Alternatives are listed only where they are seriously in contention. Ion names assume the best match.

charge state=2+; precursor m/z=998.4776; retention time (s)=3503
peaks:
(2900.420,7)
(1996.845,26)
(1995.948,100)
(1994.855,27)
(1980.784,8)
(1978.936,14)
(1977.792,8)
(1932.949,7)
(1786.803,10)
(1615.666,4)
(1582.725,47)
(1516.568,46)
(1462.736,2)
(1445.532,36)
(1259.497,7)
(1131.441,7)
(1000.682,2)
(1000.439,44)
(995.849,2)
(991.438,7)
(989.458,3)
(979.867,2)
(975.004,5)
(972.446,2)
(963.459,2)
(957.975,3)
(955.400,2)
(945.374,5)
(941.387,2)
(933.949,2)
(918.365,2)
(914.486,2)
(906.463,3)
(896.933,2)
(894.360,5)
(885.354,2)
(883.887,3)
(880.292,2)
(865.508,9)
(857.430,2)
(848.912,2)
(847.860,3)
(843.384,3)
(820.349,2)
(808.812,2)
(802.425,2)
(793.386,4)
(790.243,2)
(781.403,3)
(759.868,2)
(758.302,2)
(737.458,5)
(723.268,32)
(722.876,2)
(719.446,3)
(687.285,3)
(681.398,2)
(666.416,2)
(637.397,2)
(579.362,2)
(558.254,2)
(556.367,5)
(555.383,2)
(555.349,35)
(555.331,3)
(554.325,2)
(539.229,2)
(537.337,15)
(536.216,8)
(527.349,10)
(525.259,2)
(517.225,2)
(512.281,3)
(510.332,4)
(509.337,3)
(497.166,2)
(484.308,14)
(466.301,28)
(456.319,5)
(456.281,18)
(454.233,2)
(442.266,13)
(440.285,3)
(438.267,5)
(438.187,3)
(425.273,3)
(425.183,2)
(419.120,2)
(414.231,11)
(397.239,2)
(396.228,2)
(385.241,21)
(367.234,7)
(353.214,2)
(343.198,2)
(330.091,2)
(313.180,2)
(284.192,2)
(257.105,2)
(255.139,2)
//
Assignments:
ion	m/z
y4	536.216
y7	945.374
y9	1131.441
y10	1259.497
y13	1582.725
b5	414.231
b8	737.458
b9	865.508
b5-H2O	396.228
b8-H2O	719.446
precursor-H2O++	989.458
precursor	1995.948
Possible sequences:
  AIGATPLIQGEYM[Oxidation]VNC[Carbamidomethyl]DK 0.90
Elemental formula: C85H138N22O29S2
Monoisotopic mass: 1994.9441 Da
Error: -1.8 ppm
Bonds covered: 5 of 17
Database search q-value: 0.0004
Order taken from the database: A1-T5, P6-I8, G10-E11, Y12-V14, N15-K18

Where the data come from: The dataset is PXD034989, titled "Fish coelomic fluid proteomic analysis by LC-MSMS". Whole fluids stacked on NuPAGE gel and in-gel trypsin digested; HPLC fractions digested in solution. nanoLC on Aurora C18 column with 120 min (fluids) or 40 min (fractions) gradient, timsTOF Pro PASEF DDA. The protein sample was treated with trypsin for digestion. MS used: timsTOF Pro.